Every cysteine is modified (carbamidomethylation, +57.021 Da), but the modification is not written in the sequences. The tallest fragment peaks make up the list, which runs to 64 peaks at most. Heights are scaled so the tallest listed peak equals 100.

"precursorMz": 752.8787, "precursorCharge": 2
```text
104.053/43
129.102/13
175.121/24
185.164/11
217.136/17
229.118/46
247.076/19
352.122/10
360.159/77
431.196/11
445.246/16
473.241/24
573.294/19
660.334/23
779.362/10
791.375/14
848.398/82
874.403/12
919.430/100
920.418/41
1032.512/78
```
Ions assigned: 175.12 -> y1 +R, 573.29 -> y5, 660.33 -> y6 +S, 791.38 -> y7 +M, 848.40 -> y8 +G, 919.43 -> y9 +A, 1032.51 -> y10 +I, 229.12 -> b2 +ID, 360.16 -> b3 +M, 473.24 -> b4 +I, 445.25 -> a4, 247.08 -> int(DM), 104.05 -> immonium M
Leading candidate: IDMIIAGMSPTAER
Probability: 99%
Also possible: none found
Elemental formula: C63H109N17O21S2; Theoretical neutral mass: 1503.7425 Da; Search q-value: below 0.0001; Protein: Amino acid ABC transporter, amino acid-binding protein/permease protein (SP_0453, A0A0H2UNP9)

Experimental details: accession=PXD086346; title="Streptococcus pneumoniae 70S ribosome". The specimen is from Streptococcus pneumoniae TIGR4. Conditions of this sample: strain: TIGR4; material: purified 70S ribosome; genotype: wild type; extract: in-gel trypsin digest, three gel slices. Enzyme used for proteolysis: trypsin. For these measurements the instrument was Q Exactive HF.